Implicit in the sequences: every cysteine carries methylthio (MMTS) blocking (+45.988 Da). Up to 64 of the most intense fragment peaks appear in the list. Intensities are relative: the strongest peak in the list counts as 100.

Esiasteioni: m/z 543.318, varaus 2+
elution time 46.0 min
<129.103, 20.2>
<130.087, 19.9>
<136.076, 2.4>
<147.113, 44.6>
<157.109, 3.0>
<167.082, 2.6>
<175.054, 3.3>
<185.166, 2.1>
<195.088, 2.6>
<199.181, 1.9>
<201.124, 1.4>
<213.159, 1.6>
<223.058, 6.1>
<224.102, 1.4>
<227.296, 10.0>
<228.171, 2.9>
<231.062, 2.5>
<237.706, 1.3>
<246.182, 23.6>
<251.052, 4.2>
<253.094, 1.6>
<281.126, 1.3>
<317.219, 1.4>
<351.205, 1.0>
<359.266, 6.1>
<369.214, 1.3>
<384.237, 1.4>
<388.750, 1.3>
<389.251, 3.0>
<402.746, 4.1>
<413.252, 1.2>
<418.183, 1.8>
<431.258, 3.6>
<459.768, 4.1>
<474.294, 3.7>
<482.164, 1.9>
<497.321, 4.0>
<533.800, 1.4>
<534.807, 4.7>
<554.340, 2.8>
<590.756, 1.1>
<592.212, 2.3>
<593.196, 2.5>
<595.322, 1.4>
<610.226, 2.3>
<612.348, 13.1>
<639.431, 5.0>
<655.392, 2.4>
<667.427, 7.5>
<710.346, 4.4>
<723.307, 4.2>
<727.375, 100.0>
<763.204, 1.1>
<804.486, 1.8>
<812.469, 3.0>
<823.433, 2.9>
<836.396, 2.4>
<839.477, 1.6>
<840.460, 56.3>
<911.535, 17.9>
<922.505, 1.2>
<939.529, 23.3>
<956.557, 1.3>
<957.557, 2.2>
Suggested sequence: RQVIDDIVK [high, 99%]
Mods: none
Elemental formula: C47H84N14O15
Calculated mass: 1084.6241 Da
Share of listed intensity explained: 77%
Backbone bonds with an ion: 6 of 8
From protein: ATP synthase subunit delta, chloroplastic (ATPD, Q9SSS9)
Location: 103-111
Protein's organism: Arabidopsis thaliana
Neutral mass: 1084.621 Da
Fragment annotation:
147.113,y1
246.182,y2
359.266,y3
474.294,y4
384.237,b3
497.321,b4
612.348,b5
727.375,b6
840.460,b7
939.529,b8
129.103,y1-H2O
130.087,y1-NH3
228.171,y2-H2O
595.322,b5-NH3
710.346,b6-NH3
823.433,b7-NH3
922.505,b8-NH3
812.469,a7
911.535,a8
534.807,p-NH3++
185.166,internal VI-CO
213.159,internal VI
231.062,internal DD

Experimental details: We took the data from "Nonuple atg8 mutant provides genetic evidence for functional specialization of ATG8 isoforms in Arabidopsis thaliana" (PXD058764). The sample was obtained from Arabidopsis thaliana. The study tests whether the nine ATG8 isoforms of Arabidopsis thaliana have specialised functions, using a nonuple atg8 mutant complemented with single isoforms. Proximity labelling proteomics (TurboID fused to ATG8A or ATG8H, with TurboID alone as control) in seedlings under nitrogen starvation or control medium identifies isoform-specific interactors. Conditions of this sample: strain: Col-0; material: seedlings, 7-day-old; extract: streptavidin pull-down of biotinylated proteins, on-bead trypsin digest. The proteins were cleaved with trypsin. MS/MS on Orbitrap Exploris 480, fragmentation by HCD.